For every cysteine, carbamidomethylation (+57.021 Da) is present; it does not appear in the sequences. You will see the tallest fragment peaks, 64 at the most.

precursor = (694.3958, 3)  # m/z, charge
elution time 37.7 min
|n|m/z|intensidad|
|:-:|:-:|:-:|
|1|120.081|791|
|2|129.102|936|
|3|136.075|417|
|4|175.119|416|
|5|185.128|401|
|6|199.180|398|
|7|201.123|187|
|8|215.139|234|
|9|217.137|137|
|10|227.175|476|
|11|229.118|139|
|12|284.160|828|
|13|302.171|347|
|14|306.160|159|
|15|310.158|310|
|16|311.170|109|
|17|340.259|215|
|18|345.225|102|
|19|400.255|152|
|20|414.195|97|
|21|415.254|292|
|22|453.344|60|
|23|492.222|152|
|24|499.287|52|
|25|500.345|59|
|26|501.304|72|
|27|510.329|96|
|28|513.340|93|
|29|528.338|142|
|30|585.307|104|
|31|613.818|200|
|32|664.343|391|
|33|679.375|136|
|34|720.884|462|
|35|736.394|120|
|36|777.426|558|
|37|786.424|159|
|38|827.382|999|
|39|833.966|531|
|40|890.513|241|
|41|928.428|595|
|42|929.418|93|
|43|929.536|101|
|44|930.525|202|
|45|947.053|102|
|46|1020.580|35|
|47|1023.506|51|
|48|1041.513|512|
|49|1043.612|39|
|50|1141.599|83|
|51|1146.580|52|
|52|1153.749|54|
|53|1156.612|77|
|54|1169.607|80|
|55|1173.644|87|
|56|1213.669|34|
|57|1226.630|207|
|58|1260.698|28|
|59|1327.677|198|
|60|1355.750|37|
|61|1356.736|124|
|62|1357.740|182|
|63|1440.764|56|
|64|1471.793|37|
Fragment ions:
mz,ion
175.12,y1
199.18,int(LL-CO)
215.14,int(TL)
227.18,int(LL)
284.16,b3-H2O
302.17,b3
306.16,y2
340.26,int(LLL)
400.26,int(LTGK)
414.20,y7 2+
415.25,b4
453.34,int(LLLL)
492.22,y4
500.35,a5
510.33,b5-H2O
528.34,b5
585.31,y10 2+
613.82,y11 2+
664.34,y12 2+
720.88,y13 2+
777.43,y14 2+
827.38,y7
833.97,y15 2+
890.51,y16 2+
928.43,y8
947.05,y17 2+
1023.51,y9-H2O
1041.51,y9
1153.75,b11
1169.61,y10
1226.63,y11
1327.68,y12
1440.76,y13
Best match: STLLLLLTGKLTPTHGEMR
Estimated confidence: 0.99
Formula: C92H161N25O27S | Mass error: -2.8 ppm | Intensity explained: 64% | Bond coverage: 14 of 18 | Protein match: ATP-binding cassette sub-family F member 1 (ABCF1, Q8NE71) | Protein's organism: Homo sapiens | Observed mass: 2080.166 Da | Residues whose order the peaks leave open: S1-T2, P13-H15, G16-E17

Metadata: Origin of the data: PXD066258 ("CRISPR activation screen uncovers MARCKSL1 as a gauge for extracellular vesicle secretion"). Sample: Homo sapiens. The study asks how cells balance plasma membrane budding and late endosome fusion in extracellular vesicle release, following up a CRISPRa screen that identified MARCKSL1 as a regulator of CD63 surface display. These runs are gel bands from TurboID proximity biotinylation pull-downs used to find MARCKSL1 interaction partners in human cells. The proteins were cleaved with trypsin. Fragmentation was carried out by HCD.